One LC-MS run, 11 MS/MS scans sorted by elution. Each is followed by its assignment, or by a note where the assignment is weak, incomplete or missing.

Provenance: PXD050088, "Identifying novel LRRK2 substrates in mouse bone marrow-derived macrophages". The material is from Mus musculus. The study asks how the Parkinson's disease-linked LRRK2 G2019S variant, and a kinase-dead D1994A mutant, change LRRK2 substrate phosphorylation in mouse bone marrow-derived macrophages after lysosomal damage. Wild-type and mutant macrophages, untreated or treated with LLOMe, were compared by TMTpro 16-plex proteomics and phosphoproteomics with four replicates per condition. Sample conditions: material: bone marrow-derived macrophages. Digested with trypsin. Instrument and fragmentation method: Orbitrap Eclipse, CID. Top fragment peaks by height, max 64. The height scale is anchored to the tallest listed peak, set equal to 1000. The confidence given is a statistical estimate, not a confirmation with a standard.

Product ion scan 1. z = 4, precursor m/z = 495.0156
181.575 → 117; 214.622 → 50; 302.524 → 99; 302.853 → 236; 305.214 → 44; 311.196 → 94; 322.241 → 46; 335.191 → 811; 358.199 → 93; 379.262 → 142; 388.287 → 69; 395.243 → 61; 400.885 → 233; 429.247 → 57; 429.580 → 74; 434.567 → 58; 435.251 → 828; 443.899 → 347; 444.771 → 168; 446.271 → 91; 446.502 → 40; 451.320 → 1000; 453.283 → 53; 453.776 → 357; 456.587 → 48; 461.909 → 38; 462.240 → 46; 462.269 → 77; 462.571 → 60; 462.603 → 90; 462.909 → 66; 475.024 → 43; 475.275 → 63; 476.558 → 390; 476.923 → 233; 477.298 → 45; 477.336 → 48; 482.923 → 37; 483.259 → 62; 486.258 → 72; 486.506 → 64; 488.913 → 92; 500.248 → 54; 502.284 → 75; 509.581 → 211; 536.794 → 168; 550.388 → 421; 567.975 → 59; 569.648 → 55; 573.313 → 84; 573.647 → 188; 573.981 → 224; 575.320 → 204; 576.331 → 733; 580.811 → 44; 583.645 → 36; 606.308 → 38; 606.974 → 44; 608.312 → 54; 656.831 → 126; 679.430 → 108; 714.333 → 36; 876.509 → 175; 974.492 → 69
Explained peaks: 451.320 = y1 +K[+304.2071], 550.388 = y2 +V, 679.430 = y3 +E, 974.492 = y5 +S[+79.9663]Q, 576.331 = b3 +[+304.2071]-GVD, 444.771 = b5 2+ +RR, 502.284 = b6 2+ +N[+0.9840], 335.191 = b6 3+, 714.333 = b9 2+ +S[+79.9663]QE, 476.558 = b9 3+, 509.581 = b10 3+ +V, 395.243 = y4-H2O 2+, 876.509 = y5-H3PO4, 536.794 = b7-H3PO4 2+, 305.214 = cleaved tag
Ranked matches:
1. [+304.2071]-GVDRRN[+0.9840]S[+79.9663]QEVK[+304.2071] 0.90

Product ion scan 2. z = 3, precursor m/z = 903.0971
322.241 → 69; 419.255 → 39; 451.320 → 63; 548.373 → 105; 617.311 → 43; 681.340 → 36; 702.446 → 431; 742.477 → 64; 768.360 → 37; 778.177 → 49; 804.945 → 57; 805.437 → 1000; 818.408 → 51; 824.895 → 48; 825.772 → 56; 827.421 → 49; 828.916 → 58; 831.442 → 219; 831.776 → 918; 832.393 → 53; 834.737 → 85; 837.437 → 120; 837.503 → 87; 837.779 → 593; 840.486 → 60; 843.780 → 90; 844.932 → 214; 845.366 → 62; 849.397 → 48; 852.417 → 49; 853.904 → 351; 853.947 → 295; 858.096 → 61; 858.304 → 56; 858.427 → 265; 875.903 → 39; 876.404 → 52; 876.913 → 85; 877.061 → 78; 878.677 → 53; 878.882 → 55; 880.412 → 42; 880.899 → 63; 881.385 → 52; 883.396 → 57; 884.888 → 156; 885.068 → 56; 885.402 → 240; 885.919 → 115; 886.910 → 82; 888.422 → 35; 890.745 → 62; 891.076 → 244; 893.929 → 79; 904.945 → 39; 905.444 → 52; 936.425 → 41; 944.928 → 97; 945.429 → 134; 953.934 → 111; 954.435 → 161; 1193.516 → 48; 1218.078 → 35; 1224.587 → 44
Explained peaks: 451.320 = y1 +K[+304.2071], 548.373 = y2 +P, 702.446 = y4 +PG, 832.393 = b13 2+, 875.903 = b14 2+ +S, 852.417 = y5-NH3, 837.503 = b5-H3PO4, 419.255 = b5-H3PO4 2+, 953.934 = b16-H3PO4 2+, 876.404 = b14 2+ iso1, 876.913 = b14 2+ iso2, 954.435 = b16-H3PO4 2+ iso1
Ranked matches:
1. [+304.2071]-VRAHS[+79.9663]PAEGASSESSS[+79.9663]PGPK[+304.2071] with an M+1 precursor 0.70
2. something else 0.30

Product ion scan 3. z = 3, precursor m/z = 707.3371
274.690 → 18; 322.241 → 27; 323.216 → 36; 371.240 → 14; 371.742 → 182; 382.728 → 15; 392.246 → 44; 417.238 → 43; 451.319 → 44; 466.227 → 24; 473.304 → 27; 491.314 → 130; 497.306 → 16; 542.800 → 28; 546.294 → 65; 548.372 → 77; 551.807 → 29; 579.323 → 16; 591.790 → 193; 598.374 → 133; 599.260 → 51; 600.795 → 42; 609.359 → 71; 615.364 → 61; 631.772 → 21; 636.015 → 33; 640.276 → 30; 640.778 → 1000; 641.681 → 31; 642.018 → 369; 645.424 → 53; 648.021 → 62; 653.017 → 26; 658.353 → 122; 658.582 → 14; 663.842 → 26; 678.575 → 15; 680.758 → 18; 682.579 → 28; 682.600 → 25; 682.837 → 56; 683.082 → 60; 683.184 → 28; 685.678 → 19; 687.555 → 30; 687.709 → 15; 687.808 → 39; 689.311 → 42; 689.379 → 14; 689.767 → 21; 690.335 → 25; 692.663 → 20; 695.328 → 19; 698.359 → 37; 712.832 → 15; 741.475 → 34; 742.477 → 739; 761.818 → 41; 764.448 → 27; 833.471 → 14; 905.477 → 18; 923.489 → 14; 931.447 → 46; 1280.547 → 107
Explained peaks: 451.319 = y1 +K[+304.2071], 548.372 = y2 +P, 274.690 = y2 2+, 645.424 = y3 +P, 323.216 = y3 2+, 742.477 = y4 +P, 371.742 = y4 2+, 923.489 = y5 +T[+79.9663], 546.294 = y7 2+ +PA, 761.818 = y10 2+ +PS[+79.9663]S[+79.9663], 598.374 = b2 +[+304.2071]-HR, 599.260 = b7 2+, 689.767 = b8 2+ +T[+79.9663], 905.477 = y5-H2O, 497.306 = y7-H3PO4 2+, 712.832 = y10-H3PO4 2+, 764.448 = b4-H3PO4, 382.728 = b4-H3PO4 2+, 931.447 = b5-H3PO4, 466.227 = b5-H3PO4 2+, 1280.547 = b8-H3PO4, 640.778 = b8-H3PO4 2+, 680.758 = b8-H2O 2+, 689.311 = b9-H3PO4 2+
Ranked matches:
1. [+304.2071]-HRPS[+79.9663]S[+79.9663]PAT[+79.9663]PPPK[+304.2071] 0.99

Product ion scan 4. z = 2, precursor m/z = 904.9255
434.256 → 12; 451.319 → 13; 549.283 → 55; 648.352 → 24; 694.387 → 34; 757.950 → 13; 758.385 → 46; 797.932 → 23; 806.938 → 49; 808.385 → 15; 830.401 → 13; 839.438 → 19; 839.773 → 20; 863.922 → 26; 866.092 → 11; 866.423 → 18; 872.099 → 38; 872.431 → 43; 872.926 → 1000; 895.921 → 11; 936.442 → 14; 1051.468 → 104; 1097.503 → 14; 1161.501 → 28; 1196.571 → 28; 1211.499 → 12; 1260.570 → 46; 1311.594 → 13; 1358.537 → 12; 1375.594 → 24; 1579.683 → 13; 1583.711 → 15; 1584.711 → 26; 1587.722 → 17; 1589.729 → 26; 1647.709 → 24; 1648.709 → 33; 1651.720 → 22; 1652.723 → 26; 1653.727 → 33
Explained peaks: 451.319 = y1 +K[+304.2071], 758.385 = y3 +C[+57.0215]M[+15.9949], 1161.501 = y6 +C[+57.0215]QD, 1260.570 = y7 +V, 1375.594 = y8 +D, 434.256 = b1 +[+304.2071]-E, 549.283 = b2 +D, 648.352 = b3 +V, 808.385 = b4 +C[+57.0215], 936.442 = b5 +Q, 1051.468 = b6 +D, 1211.499 = b7 +C[+57.0215], 1358.537 = b8 +M[+15.9949], 694.387 = y3-CH4SO, 1097.503 = y6-CH4SO, 1196.571 = y7-CH4SO, 1311.594 = y8-CH4SO, 872.926 = p-CH4SO 2+, 895.921 = p-H2O 2+
Ranked matches:
1. [+304.2071]-EDVC[+57.0215]QDC[+57.0215]M[+15.9949]K[+304.2071] 0.99

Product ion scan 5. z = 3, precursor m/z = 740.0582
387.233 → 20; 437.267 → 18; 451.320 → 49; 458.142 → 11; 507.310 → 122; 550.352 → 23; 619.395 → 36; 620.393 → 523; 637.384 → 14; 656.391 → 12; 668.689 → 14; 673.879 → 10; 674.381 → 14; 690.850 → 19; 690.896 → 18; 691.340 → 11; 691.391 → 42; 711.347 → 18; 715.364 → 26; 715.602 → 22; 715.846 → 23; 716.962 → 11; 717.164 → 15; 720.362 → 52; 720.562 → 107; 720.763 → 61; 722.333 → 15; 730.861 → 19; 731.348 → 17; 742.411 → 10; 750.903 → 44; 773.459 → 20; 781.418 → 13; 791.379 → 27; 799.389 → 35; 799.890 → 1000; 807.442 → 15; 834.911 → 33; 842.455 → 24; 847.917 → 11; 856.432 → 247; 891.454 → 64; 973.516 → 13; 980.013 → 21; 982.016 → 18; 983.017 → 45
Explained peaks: -
Ranked matches: no peptide assigned

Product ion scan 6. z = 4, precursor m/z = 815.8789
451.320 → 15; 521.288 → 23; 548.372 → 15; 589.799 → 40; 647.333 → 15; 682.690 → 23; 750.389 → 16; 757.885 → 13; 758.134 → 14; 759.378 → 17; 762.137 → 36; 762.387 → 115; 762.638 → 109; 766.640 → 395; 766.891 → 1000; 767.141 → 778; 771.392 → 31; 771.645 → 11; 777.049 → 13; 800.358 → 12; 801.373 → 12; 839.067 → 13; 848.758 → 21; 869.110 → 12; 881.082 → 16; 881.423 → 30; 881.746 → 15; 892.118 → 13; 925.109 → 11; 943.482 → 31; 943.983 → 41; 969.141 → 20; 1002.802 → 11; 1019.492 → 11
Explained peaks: 881.423 = y15 2+, 801.373 = y21 3+, 839.067 = y22 3+ +I, 521.288 = b2 +[+304.2071]-TD, 589.799 = y10-H3PO4 2+, 647.333 = b4-H3PO4, 1019.492 = b8-H3PO4, 750.389 = b12-H3PO4 2+, 943.482 = b16-H3PO4 2+, 943.983 = b16-H3PO4 2+ iso1
Ranked matches:
1. [+304.2071]-TDGS[+79.9663]ISGDRQPVTVADYISRAESQS[+79.9663]R with an M+1 precursor 0.20
2. [+304.2071]-TDGS[+79.9663]ISGDRQPVTVADYISRAES[+79.9663]QSR with an M+1 precursor 0.20
3. [+304.2071]-TDGS[+79.9663]ISGDRQPVTVADYIS[+79.9663]RAESQSR with an M+1 precursor 0.10
4. [+304.2071]-TDGSIS[+79.9663]GDRQPVTVADYISRAESQS[+79.9663]R with an M+1 precursor 0.10
5. something else 0.40
Localization is not certain.

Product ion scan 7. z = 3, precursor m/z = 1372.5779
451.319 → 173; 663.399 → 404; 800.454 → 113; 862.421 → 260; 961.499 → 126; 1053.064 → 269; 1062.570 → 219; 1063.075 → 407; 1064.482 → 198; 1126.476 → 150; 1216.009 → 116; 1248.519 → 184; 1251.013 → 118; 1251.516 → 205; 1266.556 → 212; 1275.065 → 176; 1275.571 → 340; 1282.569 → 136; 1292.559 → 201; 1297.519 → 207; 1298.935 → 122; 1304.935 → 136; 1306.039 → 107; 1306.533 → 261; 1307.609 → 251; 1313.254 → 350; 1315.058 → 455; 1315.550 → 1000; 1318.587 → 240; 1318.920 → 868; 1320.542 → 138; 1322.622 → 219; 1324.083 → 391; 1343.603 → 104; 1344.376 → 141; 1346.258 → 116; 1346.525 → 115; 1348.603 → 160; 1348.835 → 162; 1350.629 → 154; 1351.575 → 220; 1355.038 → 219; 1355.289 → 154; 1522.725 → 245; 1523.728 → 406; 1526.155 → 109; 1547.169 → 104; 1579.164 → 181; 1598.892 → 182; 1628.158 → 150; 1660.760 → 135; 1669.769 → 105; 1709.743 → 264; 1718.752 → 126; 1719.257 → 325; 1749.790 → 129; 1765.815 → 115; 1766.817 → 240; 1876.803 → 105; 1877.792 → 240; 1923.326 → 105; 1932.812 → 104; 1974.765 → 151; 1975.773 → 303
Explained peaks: 1522.725 = y13, 1765.815 = y15 +QD, 862.421 = b6, 1064.482 = b8 +SD, 1355.038 = b21-H3PO4 2+, 1932.812 = b30-H2O 2+, 1523.728 = y13 iso1, 1766.817 = y15 iso1
Ranked matches:
1. [+304.2071]-NSPSGDSDC[+57.0215]YM[+15.9949]NYRS[+79.9663]VDQDSQPVYC[+57.0215]NLESLGR with an M+2 precursor 0.30
2. [+304.2071]-NSPSGDSDC[+57.0215]Y[+79.9663]M[+15.9949]NYRSVDQDSQPVYC[+57.0215]NLESLGR with an M+2 precursor 0.10
3. [+304.2071]-NSPSGDSDC[+57.0215]YM[+15.9949]NY[+79.9663]RSVDQDSQPVYC[+57.0215]NLESLGR with an M+2 precursor 0.10
4. something else 0.50
Localization is not certain.

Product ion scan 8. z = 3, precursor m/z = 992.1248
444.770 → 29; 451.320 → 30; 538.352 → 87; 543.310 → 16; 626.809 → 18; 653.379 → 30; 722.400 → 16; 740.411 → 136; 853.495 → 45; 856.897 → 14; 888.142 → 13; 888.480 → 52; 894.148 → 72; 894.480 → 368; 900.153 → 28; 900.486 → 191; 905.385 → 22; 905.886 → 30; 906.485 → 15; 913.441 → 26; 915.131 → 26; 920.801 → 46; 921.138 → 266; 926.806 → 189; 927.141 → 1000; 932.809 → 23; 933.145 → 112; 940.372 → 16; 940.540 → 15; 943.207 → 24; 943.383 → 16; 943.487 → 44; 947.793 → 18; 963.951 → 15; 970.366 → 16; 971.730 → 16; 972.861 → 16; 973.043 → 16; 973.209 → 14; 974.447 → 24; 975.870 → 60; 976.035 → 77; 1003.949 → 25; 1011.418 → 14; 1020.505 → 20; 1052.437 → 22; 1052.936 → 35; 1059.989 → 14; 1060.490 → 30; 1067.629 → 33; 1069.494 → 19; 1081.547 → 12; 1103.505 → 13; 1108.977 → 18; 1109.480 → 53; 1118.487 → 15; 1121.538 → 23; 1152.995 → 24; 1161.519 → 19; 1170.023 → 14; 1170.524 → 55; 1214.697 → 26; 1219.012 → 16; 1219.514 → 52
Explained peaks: 451.320 = y1 +K[+304.2071], 538.352 = y2 +S, 653.379 = y3 +D, 740.411 = y4 +S, 853.495 = y5 +I, 1067.629 = y7 +LT, 1214.697 = y8 +F, 444.770 = b5 2+, 1219.012 = b17 2+, 722.400 = y4-H2O, 543.310 = b7-H3PO4 2+, 626.809 = b8-H3PO4 2+, 905.385 = b12-H3PO4 2+, 1052.437 = b14-H2O 2+, 1052.936 = b14-NH3 2+, 1108.977 = b15-H2O 2+, 1152.995 = b16-NH3 2+, 1170.023 = b17-H3PO4 2+, 905.886 = b12-H3PO4 2+ iso1
Ranked matches:
1. [+304.2071]-VGRRDS[+79.9663]QS[+79.9663]S[+79.9663]NEFLTISDSK[+304.2071] 0.95

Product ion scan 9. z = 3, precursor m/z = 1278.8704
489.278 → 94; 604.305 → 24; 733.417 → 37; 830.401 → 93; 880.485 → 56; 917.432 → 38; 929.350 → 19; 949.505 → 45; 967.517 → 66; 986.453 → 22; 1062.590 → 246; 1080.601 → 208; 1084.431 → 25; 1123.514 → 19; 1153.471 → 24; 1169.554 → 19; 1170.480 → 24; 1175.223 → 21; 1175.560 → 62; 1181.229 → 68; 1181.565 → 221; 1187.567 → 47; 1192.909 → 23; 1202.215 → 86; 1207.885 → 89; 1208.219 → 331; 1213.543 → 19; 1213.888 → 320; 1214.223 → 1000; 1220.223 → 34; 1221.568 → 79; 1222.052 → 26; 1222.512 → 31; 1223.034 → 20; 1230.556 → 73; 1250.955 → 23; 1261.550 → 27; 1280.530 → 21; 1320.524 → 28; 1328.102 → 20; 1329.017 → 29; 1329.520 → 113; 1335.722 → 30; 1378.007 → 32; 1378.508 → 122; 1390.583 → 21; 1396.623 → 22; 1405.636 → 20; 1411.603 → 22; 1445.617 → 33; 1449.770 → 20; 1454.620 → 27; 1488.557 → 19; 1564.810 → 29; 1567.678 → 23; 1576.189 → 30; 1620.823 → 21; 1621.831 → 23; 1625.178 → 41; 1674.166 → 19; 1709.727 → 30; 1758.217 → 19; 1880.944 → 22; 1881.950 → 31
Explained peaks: 489.278 = y5, 604.305 = y6 +D, 830.401 = y8 +PE, 917.432 = y9 +S, 1084.431 = y10 +S[+79.9663], 1378.007 = y27 2+, 733.417 = b5, 880.485 = b6 +F, 967.517 = b7 +S, 1080.601 = b8 +I, 1335.722 = b11 +PSA, 1449.770 = b13 +GG, 1620.823 = b16 +GGG, 1880.944 = b18 +PY, 986.453 = y10-H3PO4, 1123.514 = y11-H3PO4, 1329.017 = y27-H3PO4 2+, 949.505 = b7-H2O, 1062.590 = b8-H2O, 1758.217 = b32-NH3 2+, 1621.831 = b16 iso1, 1881.950 = b18 iso1
Ranked matches:
1. [+304.2071]-AAQSAFSIPSAGGGGGPYGS[+79.9663]QDS[+79.9663]VHS[+79.9663]SPEDSVGAR 0.55
2. [+304.2071]-AAQSAFSIPSAGGGGGPYGS[+79.9663]QDS[+79.9663]VHSS[+79.9663]PEDSVGAR 0.15
3. [+304.2071]-AAQSAFSIPSAGGGGGPY[+79.9663]GSQDS[+79.9663]VHS[+79.9663]SPEDSVGAR 0.05
4. [+304.2071]-AAQSAFSIPSAGGGGGPY[+79.9663]GS[+79.9663]QDSVHS[+79.9663]SPEDSVGAR 0.05
5. something else 0.20
Localization is not certain.

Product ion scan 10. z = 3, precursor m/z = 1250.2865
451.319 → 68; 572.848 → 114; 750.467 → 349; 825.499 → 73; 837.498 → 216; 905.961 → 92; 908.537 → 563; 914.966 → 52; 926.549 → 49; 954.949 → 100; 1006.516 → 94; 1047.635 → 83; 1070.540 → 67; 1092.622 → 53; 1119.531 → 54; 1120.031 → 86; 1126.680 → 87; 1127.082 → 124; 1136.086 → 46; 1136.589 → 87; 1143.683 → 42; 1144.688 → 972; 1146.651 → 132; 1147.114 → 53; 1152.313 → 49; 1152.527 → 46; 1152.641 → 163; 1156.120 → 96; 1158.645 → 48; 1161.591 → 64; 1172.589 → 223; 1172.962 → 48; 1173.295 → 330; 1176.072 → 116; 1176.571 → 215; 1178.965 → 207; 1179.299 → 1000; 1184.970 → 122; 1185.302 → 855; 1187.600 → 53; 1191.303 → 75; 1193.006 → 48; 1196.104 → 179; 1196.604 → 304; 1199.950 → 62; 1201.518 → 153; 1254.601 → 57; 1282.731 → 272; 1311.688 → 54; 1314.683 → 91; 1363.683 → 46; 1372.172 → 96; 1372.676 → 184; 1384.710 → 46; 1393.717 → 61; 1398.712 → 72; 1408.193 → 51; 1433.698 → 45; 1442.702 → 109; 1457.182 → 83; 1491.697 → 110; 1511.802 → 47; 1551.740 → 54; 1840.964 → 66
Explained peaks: 451.319 = y1 +K[+304.2071], 750.467 = y4 +PTT, 837.498 = y5 +S, 1047.635 = y7 +PL, 1144.688 = y8 +P, 572.848 = y8 2+, 1311.688 = y9 +S[+79.9663], 1398.712 = y10 +S, 1511.802 = y11 +L, 1840.964 = y14 +TVE, 1372.172 = y22 2+, 825.499 = b4, 1006.516 = b5 +T[+79.9663], 1551.740 = b10, 954.949 = b13 2+ +LED, 1119.531 = b16 2+ +TVE, 1176.072 = b17 2+ +L, 1126.680 = y8-H2O, 908.537 = b5-H3PO4, 1172.589 = b7-H3PO4, 905.961 = b13-H3PO4 2+, 1070.540 = b16-H3PO4 2+, 1127.082 = b17-H3PO4 2+, 1120.031 = b16 2+ iso1, 1176.571 = b17 2+ iso1, 1372.676 = y22 2+ iso1
Ranked matches:
1. [+304.2071]-HQVRT[+79.9663]PS[+79.9663]PLALEDTVELSS[+79.9663]PPLSPTTK[+304.2071] 0.90

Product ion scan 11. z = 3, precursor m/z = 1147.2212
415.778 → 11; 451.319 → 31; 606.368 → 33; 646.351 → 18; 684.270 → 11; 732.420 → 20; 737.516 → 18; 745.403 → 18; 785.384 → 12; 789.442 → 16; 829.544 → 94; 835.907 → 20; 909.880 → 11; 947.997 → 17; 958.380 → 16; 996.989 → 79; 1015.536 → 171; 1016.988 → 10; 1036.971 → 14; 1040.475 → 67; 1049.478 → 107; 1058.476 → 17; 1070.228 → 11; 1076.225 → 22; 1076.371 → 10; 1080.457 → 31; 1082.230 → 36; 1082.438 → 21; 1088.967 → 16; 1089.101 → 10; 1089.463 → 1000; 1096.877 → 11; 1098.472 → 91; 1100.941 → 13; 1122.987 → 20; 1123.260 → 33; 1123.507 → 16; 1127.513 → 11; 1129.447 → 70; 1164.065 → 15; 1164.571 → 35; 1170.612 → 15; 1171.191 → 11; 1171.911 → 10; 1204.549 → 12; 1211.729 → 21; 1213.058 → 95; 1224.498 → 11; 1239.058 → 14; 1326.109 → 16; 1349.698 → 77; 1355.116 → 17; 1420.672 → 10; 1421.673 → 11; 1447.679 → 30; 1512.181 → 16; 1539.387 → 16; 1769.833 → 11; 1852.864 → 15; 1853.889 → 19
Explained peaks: 451.319 = y1 +K[+304.2071], 829.544 = y5, 1211.729 = y9, 606.368 = y9 2+, 745.403 = y11 2+ +PT[+79.9663], 835.907 = y12 2+ +T[+79.9663], 996.989 = y15 2+ +PPQ, 1213.058 = y19 2+, 1326.109 = y21 2+ +PE, 732.420 = b4, 789.442 = b5 +G, 1015.536 = b7 +PE, 1447.679 = b11, 1769.833 = b14 +PPQ, 947.997 = y15-H3PO4 2+, 1127.513 = y17-NH3 2+, 1164.065 = y19-H3PO4 2+, 1204.549 = y19-NH3 2+, 1349.698 = b11-H3PO4, 1852.864 = b15-H3PO4, 1164.571 = y19-H3PO4 2+ iso1
Ranked matches:
1. [+304.2071]-LGEQGPEPGPT[+79.9663]PPQT[+79.9663]PT[+79.9663]PPSTPPLAK[+304.2071] 0.60
2. [+304.2071]-LGEQGPEPGPT[+79.9663]PPQT[+79.9663]PTPPST[+79.9663]PPLAK[+304.2071] 0.10
3. [+304.2071]-LGEQGPEPGPT[+79.9663]PPQTPT[+79.9663]PPST[+79.9663]PPLAK[+304.2071] 0.05
4. something else 0.25
Localization is not certain.